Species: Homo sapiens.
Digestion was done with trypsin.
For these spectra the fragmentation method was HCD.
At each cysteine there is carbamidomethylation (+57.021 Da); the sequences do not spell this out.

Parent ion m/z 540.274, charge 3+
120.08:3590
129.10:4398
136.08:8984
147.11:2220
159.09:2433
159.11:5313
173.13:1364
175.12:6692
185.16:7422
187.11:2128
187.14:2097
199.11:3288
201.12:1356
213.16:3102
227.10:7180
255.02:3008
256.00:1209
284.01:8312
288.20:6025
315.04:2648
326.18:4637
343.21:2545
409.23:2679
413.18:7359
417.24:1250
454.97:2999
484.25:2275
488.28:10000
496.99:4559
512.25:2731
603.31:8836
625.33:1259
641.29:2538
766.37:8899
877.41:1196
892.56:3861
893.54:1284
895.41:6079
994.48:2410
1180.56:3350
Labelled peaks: 175.12 y1 | 288.20 y2 | 417.24 y3 | 488.28 y4 | 603.31 y5 | 766.37 y6 | 895.41 y7 | 994.48 y8 | 1180.56 y9 | 213.16 b2 | 625.33 b5 | 877.41 y7-H2O | 185.16 a2 | 199.11 PE-CO internal | 227.10 PE internal | 413.18 PEW internal | 512.25 VPEW internal | 641.29 PEWVE internal | 136.08 imm. Y | 159.09 imm. W
Possible sequences:
1. IVPEWVEYDAEIR (confidence 99%)
Elemental formula: C75H111N17O23
Monoisotopic mass: 1617.8039 Da
Bonds covered: 10 of 12
Source protein: UDP-glucose:glycoprotein glucosyltransferase 2 (UGGT2, Q9NYU1)
Position in protein: 1484-1496
Taxon: Homo sapiens
Neutral mass: 1617.800 Da